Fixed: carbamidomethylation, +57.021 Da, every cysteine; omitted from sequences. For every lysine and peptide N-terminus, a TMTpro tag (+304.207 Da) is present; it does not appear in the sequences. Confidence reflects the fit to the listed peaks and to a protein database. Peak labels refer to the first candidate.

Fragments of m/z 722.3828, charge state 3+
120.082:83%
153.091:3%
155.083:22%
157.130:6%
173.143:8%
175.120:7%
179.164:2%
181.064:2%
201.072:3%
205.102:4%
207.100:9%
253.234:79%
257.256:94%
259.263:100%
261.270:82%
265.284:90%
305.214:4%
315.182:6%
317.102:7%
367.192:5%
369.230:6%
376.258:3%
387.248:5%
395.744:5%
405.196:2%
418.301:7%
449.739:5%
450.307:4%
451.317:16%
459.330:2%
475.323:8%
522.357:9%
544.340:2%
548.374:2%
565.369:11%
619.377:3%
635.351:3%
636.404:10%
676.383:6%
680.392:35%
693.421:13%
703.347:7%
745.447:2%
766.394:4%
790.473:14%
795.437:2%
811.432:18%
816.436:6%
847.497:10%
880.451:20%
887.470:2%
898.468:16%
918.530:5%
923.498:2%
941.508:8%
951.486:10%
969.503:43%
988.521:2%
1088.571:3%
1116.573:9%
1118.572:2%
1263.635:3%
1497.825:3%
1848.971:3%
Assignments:
120.082,F immonium
969.503,b6
680.392,b3
880.451,b5-H2O
811.432,b4
898.468,b5
451.317,y1
790.473,y5
693.421,y4
565.369,b2
636.404,y3
847.497,y6
951.486,b6-H2O
1116.573,b7
522.357,y2
941.508,a6
418.301,b1
395.744,y5^2
918.530,y7
305.214,cleaved tag
1088.571,a7
619.377,y3-NH3
Likeliest peptide: LFDMSAFMAGPGNAK, probability 0.99
PTMs: only the fixed ones; Elemental formula: C85[13C]14H155N19[15N]4O26S2; Theoretical neutral mass: 2164.1306 Da; Precursor mass error: -1.9 ppm; Observed mass: 2164.127 Da; Residues whose order the peaks leave open: none

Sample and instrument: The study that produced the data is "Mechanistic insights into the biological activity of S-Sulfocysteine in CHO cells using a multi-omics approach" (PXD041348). Organism(s): Cricetulus griseus. Sample conditions: run type: fraction series; strain: CHO-K1 GS; material: cells; extract: tryptic peptides, high pH reversed-phase fraction; fraction: fraction 4. Protein digestion was performed with trypsin. MS instrument: timsTOF Pro.